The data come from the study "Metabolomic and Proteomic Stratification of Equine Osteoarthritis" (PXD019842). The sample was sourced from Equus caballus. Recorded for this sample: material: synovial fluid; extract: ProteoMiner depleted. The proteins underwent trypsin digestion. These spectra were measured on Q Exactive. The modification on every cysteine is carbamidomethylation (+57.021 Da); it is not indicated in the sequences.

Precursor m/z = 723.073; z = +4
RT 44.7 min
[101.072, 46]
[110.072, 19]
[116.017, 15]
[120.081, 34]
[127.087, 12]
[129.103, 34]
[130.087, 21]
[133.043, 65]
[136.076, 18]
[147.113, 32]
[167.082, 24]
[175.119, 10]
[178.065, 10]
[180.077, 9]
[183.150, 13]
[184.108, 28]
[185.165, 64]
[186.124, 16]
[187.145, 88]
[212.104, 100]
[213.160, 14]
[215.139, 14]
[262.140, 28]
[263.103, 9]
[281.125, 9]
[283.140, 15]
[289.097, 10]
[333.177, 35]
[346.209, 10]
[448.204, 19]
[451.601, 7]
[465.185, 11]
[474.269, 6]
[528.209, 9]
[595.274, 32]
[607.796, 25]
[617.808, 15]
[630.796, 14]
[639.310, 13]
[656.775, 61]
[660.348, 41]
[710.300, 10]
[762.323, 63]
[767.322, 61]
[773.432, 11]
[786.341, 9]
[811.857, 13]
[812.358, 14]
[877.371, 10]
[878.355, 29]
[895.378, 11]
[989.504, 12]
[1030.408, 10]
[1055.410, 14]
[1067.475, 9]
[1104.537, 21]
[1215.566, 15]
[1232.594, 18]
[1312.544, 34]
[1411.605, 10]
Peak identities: y_1 +K = 147.113 | y_2 +D = 262.140 | y_3 +A = 333.177 | y_4 +D = 448.204 | y_5 +F = 595.274 | y_6 +D = 710.300 | y_7 +G = 767.322 | y_8 +Q = 895.378 | y_9 +C = 1055.410 | y_9++ = 528.209 | y_16++ = 877.371 | b_2 +LV = 213.160 | y_1-H2O = 129.103 | y_1-NH3 = 130.087 | y_8-NH3 = 878.355 | a_2 = 185.165 | internal-PGQ = 283.140 | immonium Q = 101.072 | immonium F = 120.081 | immonium C(cam) = 133.043
Top candidate: LVPNPGQEDADRDGVGDVCQGDFDADK - 90%
PTMs: only the fixed ones; Bonds covered: 11 of 26; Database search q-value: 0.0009; Protein match: Cartilage oligomeric matrix protein (COMP, F6U3D3); Location: 490-516; Species: Equus caballus; Neutral mass: 2888.263 Da; Order not shown by the fragments: L1-V2, P3-D11, R12-V18
Probably co-isolated: TIQDSEIWQQAK (2+), giving b_2 = 215.139 | y_3 = 346.209 | y_4 = 474.269 | y_5 = 660.348 | y_6 = 773.432 | y_8 = 989.504 | y_9 = 1104.537 | y_10 = 1232.594